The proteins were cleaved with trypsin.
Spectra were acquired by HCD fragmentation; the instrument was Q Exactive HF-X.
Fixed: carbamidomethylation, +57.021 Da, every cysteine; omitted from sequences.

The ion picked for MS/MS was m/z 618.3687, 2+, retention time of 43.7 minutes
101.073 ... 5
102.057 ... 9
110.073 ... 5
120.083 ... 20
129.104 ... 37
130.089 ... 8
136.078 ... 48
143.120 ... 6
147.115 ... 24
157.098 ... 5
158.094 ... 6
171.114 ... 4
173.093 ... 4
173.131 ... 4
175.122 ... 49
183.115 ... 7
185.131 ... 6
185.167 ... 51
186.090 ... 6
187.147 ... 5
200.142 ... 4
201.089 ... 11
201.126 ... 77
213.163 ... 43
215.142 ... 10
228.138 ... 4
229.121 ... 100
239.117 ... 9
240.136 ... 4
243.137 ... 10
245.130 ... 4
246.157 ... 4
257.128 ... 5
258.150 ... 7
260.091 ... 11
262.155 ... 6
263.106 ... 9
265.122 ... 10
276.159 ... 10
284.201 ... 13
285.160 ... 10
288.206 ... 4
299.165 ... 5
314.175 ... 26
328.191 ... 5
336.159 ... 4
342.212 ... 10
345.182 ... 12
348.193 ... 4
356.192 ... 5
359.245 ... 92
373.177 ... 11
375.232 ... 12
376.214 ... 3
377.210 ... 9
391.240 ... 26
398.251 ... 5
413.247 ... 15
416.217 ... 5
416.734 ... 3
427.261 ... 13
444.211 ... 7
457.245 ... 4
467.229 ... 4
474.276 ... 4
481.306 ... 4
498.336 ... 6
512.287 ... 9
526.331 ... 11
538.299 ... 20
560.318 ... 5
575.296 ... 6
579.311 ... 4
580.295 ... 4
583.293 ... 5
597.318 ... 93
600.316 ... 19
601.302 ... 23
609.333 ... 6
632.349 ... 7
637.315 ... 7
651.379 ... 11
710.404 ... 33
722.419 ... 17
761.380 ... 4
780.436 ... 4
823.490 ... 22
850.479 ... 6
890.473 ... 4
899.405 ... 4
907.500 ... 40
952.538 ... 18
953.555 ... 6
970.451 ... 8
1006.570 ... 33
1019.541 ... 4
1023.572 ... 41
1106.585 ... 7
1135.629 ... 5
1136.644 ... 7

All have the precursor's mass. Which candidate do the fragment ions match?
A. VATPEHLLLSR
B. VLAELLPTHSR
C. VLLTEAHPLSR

B fits best. Matches (b and y ions) = 5 for A, 12 for B and 7 for C.

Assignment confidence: very high, 99%
Fragment annotation:
  597.318 y5
  185.167 a2
  175.122 y1
  213.163 b2
  1023.572 y9
  710.404 y6
  314.175 int(LAE)
  823.490 y7
  952.538 y8
  413.247 b4
  284.201 b3
  427.261 int(LAEL)
  526.331 b5
  512.287 y9(2+)
  102.057 immonium E
  158.094 y1-NH3
  498.336 a5
  262.155 y2
  110.073 immonium H
  299.165 y5(2+)
  560.318 y10-NH3(2+)
  579.311 y5-H2O
  245.130 y2-NH3
  580.295 y5-NH3
Probably mixed in: VEVGQAIYVEK (2+, m/z 617.85): y1 147.115, b2 229.121, y2 276.159, b3 328.191, y3 375.232, y4 538.299, y5 651.379, y6 722.419, y7 850.479, y8 907.500, y9 1006.570